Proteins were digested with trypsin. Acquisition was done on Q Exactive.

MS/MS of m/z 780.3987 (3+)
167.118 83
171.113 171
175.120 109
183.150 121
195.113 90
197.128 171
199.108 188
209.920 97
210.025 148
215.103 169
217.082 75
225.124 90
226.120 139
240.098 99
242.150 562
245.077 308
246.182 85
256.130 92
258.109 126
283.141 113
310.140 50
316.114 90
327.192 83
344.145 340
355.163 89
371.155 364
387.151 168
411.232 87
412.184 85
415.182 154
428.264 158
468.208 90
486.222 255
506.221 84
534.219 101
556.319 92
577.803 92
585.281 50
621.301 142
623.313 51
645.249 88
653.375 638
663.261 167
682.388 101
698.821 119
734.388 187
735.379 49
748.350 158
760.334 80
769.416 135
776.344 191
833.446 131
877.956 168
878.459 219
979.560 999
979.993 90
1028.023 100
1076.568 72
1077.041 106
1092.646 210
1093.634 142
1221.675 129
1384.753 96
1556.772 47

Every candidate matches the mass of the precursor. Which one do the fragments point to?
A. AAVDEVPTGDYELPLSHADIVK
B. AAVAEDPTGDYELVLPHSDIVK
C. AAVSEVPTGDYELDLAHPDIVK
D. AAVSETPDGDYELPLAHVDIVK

A.

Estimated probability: 0.99
Fragment annotation:
  246.182 y2+
  682.388 y6+
  769.416 y7+
  979.560 y9+
  1092.646 y10+
  1221.675 y11+
  1384.753 y12+
  877.956 y16++
  242.150 b3+
  486.222 b5+
  585.281 b6+
  468.208 b5-H2O+
  256.130 PTG internal
  344.145 VDE internal
  371.155 PTGD internal
  415.182 AVDE internal
  534.219 PTGDY internal
  621.301 PLSHAD internal
  663.261 PTGDYE internal
  878.459 y16++ M+1